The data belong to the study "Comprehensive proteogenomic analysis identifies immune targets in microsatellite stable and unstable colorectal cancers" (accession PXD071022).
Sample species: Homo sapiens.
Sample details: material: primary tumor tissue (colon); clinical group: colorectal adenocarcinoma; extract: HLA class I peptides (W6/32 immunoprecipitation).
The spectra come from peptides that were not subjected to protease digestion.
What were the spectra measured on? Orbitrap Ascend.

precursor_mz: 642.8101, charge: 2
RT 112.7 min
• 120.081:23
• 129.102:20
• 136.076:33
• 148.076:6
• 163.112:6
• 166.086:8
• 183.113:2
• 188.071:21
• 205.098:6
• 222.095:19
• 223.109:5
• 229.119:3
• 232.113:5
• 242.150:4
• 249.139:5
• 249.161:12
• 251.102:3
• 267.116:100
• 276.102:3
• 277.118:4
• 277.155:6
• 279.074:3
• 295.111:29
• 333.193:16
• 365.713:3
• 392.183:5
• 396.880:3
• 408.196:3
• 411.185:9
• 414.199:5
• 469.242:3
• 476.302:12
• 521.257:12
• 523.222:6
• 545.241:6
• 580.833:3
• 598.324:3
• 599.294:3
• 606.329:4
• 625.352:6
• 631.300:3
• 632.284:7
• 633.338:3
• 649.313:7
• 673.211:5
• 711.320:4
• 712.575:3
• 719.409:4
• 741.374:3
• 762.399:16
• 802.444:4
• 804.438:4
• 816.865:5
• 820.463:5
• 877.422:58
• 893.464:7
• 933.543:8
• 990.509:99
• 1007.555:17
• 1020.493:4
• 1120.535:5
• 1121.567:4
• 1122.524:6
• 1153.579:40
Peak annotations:
- Y immonium, 136.08
- y1, 205.10
- ID internal, 229.12
- LQ internal, 242.15
- YI-28 internal, 249.16
- a2, 267.12
- YI internal, 277.16
- b2, 295.11
- y2, 333.19
- YID internal, 392.18
- b3, 408.20
- DLQG internal, 414.20
- y4, 521.26
- b4, 523.22
- y5-17, 632.28
- y5, 649.31
- y6, 762.40
- y7, 877.42
- y8, 990.51
- y9, 1153.58
Best candidate: MYIDLQGMKW (high, 99%)
Calculated mass: 1283.6043 Da | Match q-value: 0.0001 | Order not shown by the fragments: G7-M8